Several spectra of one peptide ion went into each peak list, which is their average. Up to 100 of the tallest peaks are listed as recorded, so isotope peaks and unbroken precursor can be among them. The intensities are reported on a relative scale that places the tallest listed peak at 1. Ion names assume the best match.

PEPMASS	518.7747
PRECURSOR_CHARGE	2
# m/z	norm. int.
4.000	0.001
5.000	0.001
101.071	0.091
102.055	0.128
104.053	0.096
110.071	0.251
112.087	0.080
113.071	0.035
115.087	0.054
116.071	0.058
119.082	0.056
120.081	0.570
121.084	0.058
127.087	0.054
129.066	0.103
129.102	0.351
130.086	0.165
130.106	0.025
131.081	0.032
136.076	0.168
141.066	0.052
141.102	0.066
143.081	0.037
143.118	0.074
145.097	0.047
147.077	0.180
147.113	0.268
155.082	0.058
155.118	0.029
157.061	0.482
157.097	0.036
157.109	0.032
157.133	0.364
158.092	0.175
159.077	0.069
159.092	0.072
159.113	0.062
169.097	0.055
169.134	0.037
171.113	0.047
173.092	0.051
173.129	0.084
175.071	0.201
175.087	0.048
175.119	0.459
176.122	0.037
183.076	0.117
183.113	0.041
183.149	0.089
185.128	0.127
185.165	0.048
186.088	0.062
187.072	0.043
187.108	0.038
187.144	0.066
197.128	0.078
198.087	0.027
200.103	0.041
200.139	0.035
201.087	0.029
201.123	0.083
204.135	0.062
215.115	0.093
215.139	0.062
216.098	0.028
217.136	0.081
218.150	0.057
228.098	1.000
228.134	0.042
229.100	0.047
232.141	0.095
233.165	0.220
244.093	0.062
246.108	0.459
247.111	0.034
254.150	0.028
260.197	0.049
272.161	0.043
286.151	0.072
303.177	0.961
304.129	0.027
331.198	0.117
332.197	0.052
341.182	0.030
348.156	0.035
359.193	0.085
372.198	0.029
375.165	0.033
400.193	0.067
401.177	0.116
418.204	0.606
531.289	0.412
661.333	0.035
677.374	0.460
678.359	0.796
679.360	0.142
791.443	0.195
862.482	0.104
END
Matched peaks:
b3-18 228.098
y3 303.177
y6 678.359
y4 418.204
imm F 120.081
b2-18 157.061
b3 246.108
y1 175.119
y5 531.289
internal AI-28 157.133
b2 175.071
y7 791.443
a2 147.077
y1-17 158.092
y6 iso1 679.360
internal AI 185.128
a4 331.198
y4-17 401.177
y8 862.482
internal AG 129.066
y2 232.141
y2-17 215.115
internal AG-28 101.071
b4 359.193
imm R-17 112.087
y3-17 286.151
internal SA 159.077
y4-18 400.193
internal N(+0.98)AG 244.093
imm F iso1 121.084
internal SA-18 141.066
internal AIF 332.197
b3-18 iso1 229.100
internal SAI 272.161
internal N(+0.98)A 187.072
y1 iso1 176.122
y6-17 661.333
b3 iso1 247.111
internal SA-28 131.081
y1-18 157.109
b4-18 341.182
internal SAI-18 254.150
Top hit: SSAIFIN(+0.98)AGR
How sure: 99%
Close rivals: none
Modifications: deamidation on N7
Elemental formula: C45H73N13O15
Monoisotopic mass: 1035.5349 Da
Bond coverage: 8 of 9

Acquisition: The sample was prepared from Escherichia coli. Tandem mass spectra were obtained by HCD.